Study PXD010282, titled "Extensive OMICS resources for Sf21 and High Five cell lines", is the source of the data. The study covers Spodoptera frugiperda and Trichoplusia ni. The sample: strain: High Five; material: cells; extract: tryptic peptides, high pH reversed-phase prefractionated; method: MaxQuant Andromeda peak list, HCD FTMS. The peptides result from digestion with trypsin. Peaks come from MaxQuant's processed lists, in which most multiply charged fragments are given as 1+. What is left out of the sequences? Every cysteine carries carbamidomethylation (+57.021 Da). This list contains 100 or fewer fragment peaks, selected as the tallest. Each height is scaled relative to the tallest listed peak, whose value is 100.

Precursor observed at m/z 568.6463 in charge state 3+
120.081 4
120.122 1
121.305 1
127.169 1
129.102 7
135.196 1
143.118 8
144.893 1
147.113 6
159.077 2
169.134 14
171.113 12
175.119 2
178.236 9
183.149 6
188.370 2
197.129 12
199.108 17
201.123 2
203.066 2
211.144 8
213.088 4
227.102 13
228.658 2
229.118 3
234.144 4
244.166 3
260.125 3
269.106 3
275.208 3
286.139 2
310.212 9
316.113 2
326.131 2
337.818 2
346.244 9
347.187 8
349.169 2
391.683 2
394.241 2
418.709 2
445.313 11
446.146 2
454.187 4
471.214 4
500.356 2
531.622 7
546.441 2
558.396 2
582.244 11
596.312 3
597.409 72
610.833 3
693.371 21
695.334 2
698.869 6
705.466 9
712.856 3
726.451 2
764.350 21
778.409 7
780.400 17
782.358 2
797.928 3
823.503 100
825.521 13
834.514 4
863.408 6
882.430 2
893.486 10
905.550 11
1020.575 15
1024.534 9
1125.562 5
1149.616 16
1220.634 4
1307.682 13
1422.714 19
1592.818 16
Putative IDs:
1. MHNAQLSVPEPVILR, probability 99%
Molecular formula: C75H126N22O21S
Share of listed intensity explained: 37%
Bond coverage: 10 of 14
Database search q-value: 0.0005
Protein match: Serine/threonine-protein kinase RIO1 (LOC113497136, A0A7E5VVH7)
Precursor neutral mass: 1702.917 Da
Order not fixed by the main ion series: M1-H2, N3-A4, V12-L14
Ions assigned:
  175.119 y1
  269.106 b2
  310.212 PVI internal
  391.683 b7 2+
  454.187 b4
  500.356 y4
  582.244 b5
  597.409 y5
  695.334 b6
  726.451 y6
  764.350 b7-H2O
  782.358 b7
  823.503 y7
  905.550 y8-NH3